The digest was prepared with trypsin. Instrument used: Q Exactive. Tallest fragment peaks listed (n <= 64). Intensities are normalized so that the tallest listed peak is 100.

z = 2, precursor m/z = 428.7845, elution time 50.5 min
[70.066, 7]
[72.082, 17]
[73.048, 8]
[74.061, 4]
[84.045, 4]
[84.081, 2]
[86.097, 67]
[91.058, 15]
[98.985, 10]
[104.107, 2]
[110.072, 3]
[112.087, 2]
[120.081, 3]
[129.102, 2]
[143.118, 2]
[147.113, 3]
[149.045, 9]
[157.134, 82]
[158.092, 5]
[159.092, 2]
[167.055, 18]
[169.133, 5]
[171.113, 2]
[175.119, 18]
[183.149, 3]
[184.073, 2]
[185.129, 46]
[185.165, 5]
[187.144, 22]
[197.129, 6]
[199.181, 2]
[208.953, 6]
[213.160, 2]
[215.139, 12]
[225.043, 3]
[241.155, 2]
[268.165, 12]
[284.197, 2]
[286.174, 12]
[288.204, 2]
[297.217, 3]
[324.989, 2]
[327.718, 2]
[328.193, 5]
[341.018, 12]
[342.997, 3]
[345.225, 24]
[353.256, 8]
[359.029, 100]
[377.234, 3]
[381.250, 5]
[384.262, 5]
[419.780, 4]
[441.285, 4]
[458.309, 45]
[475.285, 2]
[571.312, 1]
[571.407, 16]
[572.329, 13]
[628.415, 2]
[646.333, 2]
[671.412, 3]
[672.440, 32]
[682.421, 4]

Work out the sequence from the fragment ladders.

Precursor record: m/z 428.7845 | charge 2+ | neutral mass 855.554 Da.

y ions in order from the C-terminus, measured from water plus a proton (19.018):
y1 175.119: +156.101 = R
y2 288.204: +113.085 = L/I
y3 345.225: +57.021 = G
y4 458.309: +113.084 = L/I
y6 672.440: +214.131 = a gap consistent with L/I + T
Gap from the last y ion to MH+: 184.12 = a gap consistent with A + L/I

Stepping through the b ions from the N-terminus, beginning from a proton (1.007):
b2 185.129: +184.122 = a gap consistent with A + L/I
b3 286.174: +101.045 = T

Across the two ladders, b 286.174 to the complement of y 458.309: 113.09 = L/I

Partial sequence: <184.122>TLLGLR. Leu and Ile weigh the same, so both are written L.

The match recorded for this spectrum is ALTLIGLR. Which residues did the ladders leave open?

Gap 184.122 -> AL (184.121)
The peptide's calculated mass is 855.554 Da.

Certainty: 99%
Labelled peaks: 74.061 is imm(T); 86.097 is imm(L/I); 112.087 is imm(R-NH3); 143.118 is int IG-CO; 157.134 is a2; 158.092 is y1-NH3; 171.113 is int IG; 175.119 is y1; 185.129 is b2; 187.144 is int LT-CO; 197.129 is int LT-H2O; 215.139 is int LT; 268.165 is b3-H2O; 284.197 is int LIG; 286.174 is b3; 288.204 is y2; 327.718 is y6-H2O(2+); 345.225 is y3; 381.250 is b4-H2O; 384.262 is y7-H2O(2+); 419.780 is parent-H2O(2+); 441.285 is y4-NH3; 458.309 is y4; 672.440 is y6